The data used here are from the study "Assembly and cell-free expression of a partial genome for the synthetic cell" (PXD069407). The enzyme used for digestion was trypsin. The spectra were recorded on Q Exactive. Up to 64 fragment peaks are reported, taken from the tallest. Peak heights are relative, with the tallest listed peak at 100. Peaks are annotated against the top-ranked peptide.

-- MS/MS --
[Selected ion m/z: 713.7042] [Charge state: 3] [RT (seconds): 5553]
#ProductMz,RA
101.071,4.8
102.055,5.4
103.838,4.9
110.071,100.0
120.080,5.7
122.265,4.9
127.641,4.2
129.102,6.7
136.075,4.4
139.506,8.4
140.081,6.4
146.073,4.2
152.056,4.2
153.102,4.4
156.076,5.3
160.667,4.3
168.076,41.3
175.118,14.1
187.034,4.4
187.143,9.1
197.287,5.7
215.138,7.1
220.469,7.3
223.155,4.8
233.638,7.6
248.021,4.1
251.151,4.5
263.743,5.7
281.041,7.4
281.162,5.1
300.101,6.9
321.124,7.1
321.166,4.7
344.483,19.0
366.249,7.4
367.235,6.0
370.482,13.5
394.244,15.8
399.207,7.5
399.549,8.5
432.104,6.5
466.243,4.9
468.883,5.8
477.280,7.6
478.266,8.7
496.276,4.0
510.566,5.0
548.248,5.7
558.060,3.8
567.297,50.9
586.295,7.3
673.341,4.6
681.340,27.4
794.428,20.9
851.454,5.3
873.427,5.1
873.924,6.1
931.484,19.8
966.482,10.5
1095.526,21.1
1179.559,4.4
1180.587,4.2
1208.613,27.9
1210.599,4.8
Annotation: 101.071 a(1) | 102.055 Imm-E | 110.071 Imm-H | 168.076 b(2)-H2O | 175.118 y(1) | 223.155 internal LH-CO | 251.151 internal LH | 281.162 b(3)-H2O | 367.235 internal GLIT(-18.01) | 394.244 b(4)-H2O | 399.207 y(3) | 466.243 y(8)²⁺ | 477.280 b(5)-H2O | 478.266 b(5)-NH3 | 567.297 y(5) | 673.341 b(12)²⁺ | 681.340 y(6) | 794.428 y(7) | 851.454 b(8) | 931.484 y(8) | 966.482 b(9) | 1095.526 b(10) | 1208.613 b(11)
Peptide: QGLIT(-18.01)LQDDELHINPAHSR - unlikely, 20% / QGLITLQDD(-18.01)ELHINPAHSR - unlikely, 5%
The site of the modification is ambiguous.
Measured neutral mass: 2138.091 Da